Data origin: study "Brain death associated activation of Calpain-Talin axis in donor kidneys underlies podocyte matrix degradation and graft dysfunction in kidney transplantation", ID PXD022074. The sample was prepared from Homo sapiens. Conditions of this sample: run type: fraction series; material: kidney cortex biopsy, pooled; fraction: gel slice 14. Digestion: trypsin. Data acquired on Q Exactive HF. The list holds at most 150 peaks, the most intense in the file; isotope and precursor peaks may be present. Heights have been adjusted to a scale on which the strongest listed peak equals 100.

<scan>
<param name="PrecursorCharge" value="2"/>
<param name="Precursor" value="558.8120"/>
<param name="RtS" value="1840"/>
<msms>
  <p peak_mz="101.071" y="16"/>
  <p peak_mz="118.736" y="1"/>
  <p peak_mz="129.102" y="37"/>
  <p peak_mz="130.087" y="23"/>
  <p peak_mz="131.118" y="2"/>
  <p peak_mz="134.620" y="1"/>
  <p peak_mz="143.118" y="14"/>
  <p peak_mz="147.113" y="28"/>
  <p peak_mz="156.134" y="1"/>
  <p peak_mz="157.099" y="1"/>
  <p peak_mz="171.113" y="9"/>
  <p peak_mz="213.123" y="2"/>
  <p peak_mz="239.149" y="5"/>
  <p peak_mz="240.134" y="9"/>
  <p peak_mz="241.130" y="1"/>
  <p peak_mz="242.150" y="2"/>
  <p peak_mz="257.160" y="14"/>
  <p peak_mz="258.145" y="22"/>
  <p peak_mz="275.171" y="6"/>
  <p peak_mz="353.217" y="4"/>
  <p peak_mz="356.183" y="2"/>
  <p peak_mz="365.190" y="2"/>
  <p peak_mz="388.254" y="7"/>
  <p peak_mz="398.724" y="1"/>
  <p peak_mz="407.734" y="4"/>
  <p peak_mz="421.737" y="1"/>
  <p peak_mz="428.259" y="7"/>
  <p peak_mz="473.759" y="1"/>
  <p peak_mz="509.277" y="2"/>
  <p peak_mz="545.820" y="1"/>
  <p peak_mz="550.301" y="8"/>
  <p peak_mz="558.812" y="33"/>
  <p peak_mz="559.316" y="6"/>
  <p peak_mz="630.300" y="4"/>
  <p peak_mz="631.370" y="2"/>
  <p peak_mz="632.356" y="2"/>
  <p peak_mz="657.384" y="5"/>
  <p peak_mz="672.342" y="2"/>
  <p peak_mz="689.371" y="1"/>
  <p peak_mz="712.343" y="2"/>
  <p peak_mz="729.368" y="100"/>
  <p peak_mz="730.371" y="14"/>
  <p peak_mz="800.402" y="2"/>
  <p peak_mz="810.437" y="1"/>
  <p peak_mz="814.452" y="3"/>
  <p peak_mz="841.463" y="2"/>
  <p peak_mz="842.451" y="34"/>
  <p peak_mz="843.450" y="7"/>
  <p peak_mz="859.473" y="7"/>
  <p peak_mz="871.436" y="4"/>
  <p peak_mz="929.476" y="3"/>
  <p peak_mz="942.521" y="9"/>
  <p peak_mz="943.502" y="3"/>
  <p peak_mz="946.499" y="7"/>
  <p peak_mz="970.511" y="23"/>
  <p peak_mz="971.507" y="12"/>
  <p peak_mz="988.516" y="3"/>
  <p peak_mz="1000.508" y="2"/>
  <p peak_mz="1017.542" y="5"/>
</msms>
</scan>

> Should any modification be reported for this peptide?
No, nothing to report.

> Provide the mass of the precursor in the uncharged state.
Result 1115.609 Da; calc: (m/z − 1.00728) × 2.

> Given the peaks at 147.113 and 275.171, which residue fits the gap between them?
A difference of 128.058 is observed; it matches glutamine (Q), residue mass 128.059.

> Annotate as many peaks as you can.
147.113 = y1, 275.171 = y2, 388.254 = y3, 473.759 = y7^2, 1017.542 = y8, 509.277 = y8^2, 171.113 = b2, 428.259 = b4, 729.368 = b6, 365.190 = b6^2, 842.451 = b7, 970.511 = b8, 129.102 = y1-18, 130.087 = y1-17, 257.160 = y2-18, 258.145 = y2-17, 929.476 = y7-17, 712.343 = b6-17, 356.183 = b6-18^2, 143.118 = a2, 814.452 = a7, 942.521 = a8, 550.301 = precursor-17^2, 558.812 = precursor^2, 242.150 = int(IQ), 101.071 = imm Q, 559.316 = precursor^2 iso1, 730.371 = b6 iso1, 843.450 = b7 iso1, 971.507 = b8 iso1

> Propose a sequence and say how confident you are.
VATRWDIQK (confident, 99%)

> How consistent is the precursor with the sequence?
The theoretical m/z is 558.8116, which gives an error of +0.6 ppm.

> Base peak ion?
Ion b6 is the peak at m/z 729.368: the first 6 residues (VATRWD), charge 1+.

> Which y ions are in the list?
y1, y2, y3, y7 and y8.

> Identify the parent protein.
Betaine--homocysteine S-methyltransferase 1 (BHMT, Q93088), residues 275 to 283 (other genes whose proteins hold it: 1).